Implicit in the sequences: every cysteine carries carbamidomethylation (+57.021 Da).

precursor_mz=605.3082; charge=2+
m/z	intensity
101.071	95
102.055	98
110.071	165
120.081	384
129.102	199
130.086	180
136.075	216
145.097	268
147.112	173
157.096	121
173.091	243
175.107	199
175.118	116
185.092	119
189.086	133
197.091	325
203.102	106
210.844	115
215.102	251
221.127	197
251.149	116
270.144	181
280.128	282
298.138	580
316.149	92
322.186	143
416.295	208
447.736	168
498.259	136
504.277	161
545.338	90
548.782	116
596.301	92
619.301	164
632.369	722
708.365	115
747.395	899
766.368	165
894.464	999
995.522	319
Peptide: [+42.0106]-ATTFDSELRK, probability 0.99
Elemental formula: C52H84N14O19; Calculated mass: 1208.6037 Da; Precursor error: -1.5 ppm; Cleavages seen: 8 of 9; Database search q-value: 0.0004; Protein match: Prefoldin subunit 1-like (LOC116288564, A0A6P8H4F3); Position in protein: 2-11
Fragment ions:
* 102.055 = Imm-E
* 120.081 = Imm-F
* 129.102 = y1-H2O
* 130.086 = y1-NH3
* 147.112 = y1
* 175.107 = internal TT-CO
* 185.092 = internal TT-H2O
* 197.091 = b2-H2O
* 203.102 = internal TT
* 215.102 = b2
* 298.138 = b3-H2O
* 316.149 = b3
* 416.295 = y3
* 447.736 = y7^2+
* 498.259 = y8^2+
* 545.338 = y4
* 548.782 = y9^2+
* 596.301 = parent-H2O^2+
* 632.369 = y5
* 747.395 = y6
* 894.464 = y7

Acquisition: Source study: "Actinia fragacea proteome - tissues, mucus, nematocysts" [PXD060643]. The sample analysed here came from Actinia fragacea. Experimental condition: extract: SDT buffer protein extract, trypsin digest. Proteins were proteolysed with trypsin. For these measurements the instrument was Q Exactive HF and fragmentation was done by HCD.